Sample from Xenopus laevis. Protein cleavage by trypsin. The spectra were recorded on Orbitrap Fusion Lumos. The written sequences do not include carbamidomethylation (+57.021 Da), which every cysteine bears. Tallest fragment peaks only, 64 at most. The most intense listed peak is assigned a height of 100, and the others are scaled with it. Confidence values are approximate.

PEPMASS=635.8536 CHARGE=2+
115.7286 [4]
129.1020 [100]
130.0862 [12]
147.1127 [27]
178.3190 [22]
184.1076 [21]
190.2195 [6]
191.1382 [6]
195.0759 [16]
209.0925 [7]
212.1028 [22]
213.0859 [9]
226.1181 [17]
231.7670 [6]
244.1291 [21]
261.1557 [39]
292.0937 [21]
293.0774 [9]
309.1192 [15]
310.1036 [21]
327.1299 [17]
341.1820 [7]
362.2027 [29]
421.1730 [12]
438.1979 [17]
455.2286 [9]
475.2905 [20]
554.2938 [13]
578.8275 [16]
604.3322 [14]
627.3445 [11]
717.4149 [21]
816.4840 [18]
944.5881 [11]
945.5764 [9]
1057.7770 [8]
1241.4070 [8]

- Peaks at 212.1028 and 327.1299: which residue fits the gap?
  That is a gap of 115.0271, so it matches aspartate (D) (residue mass 115.0269).

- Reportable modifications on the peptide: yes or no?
  Negative.

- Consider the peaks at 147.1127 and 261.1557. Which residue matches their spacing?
  Gap: 114.0430 | Match: asparagine (N) | Residue mass: 114.0429

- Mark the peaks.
  147.1127	y1 +K
261.1557	y2 +N
362.2027	y3 +T
475.2905	y4 +L
604.3322	y5 +E
717.4149	y6 +L
816.4840	y7 +V
944.5881	y8 +K
578.8275	y10(2+) +PD
212.1028	b2 +NP
327.1299	b3 +D
455.2286	b4 +K
554.2938	b5 +V
129.1020	y1-H2O
130.0862	y1-NH3
244.1291	y2-NH3
195.0759	b2-NH3
309.1192	b3-H2O
310.1036	b3-NH3
438.1979	b4-NH3
184.1076	a2
627.3445	prec-NH3(2+)
213.0859	internal-PD
341.1820	internal-PDK

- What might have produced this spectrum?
  NPDKVLELTNK [0.99]

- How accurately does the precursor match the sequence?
  The calculated m/z equals 635.8537; accordingly, the error equals -0.2 ppm.